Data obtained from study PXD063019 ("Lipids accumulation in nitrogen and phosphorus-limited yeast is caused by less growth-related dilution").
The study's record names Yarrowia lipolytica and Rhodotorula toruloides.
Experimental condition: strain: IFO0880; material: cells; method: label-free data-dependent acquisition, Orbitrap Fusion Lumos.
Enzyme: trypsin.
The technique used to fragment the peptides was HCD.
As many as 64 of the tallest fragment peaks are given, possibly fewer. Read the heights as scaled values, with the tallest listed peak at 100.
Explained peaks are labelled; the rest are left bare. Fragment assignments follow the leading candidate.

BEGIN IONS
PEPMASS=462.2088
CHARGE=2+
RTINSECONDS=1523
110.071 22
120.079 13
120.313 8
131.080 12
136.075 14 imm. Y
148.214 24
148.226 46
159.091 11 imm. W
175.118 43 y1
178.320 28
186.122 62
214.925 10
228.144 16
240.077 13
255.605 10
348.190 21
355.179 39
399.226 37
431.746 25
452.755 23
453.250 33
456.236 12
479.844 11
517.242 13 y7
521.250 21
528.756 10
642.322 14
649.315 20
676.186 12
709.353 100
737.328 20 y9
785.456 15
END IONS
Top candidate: WGYGGGGGGR (confidence 90%)
Mods: none | Share of listed intensity explained: 13% | Cleavages seen: 3 of 9 | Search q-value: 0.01 | Precursor neutral mass: 922.403 Da | Residues whose order the peaks leave open: G2-Y3